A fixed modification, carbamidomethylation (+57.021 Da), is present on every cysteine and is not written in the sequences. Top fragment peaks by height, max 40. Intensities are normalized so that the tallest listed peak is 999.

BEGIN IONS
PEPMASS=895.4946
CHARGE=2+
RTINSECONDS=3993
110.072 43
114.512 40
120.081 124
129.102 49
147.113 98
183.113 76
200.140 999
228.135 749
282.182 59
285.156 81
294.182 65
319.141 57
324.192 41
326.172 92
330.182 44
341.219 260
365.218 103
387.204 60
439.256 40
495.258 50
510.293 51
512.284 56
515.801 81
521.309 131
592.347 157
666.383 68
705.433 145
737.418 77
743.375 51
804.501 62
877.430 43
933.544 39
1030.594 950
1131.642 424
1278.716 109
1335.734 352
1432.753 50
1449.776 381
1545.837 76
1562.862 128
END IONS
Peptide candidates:
- NILNGFTPEVLAK[Formyl]AFK	90%
Mods: formylation on K13
Calculated monoisotopic mass: 1788.9774 Da
Precursor error: -1.5 ppm
Intensity explained: 93%
Bonds covered: 14 of 15
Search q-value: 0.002
Observed mass: 1788.975 Da
Assigned peaks: a2 = 200.140, y9 = 1030.594, b2 = 228.135, y10 = 1131.642, y13 = 1449.776, y12 = 1335.734, b3 = 341.219, y5 = 592.347, y6 = 705.433, y4 = 521.309, y14 = 1562.862, imm(F) = 120.081, y11 = 1278.716, y3 = 365.218, y1 = 147.113, internal-PEV = 326.172, internal-LNG = 285.156, y9 2+ = 515.801, y14-NH3 = 1545.837, internal-PEVLAK[Formyl] = 666.383, y2 = 294.182, y7 = 804.501, internal-NGF = 319.141, b5 = 512.284, b7-NH3 = 743.375, internal-PEVLA = 510.293, b5-NH3 = 495.258, y13-NH3 = 1432.753, y1-H2O = 129.102, b3-NH3 = 324.192, internal-PEVL = 439.256, y8 = 933.544

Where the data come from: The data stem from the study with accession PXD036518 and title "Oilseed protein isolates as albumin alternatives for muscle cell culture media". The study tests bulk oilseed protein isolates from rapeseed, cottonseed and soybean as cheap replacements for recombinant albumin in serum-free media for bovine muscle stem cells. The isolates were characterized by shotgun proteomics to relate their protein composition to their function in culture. Conditions of this sample: organism: Brassica napus; material: rapeseed protein isolate; extract: alkaline extraction, acid precipitation, soluble at pH 7.2, ultrafiltration 3 kDa. Enzyme used for proteolysis: trypsin. Measured on Orbitrap Exploris 480 (HCD).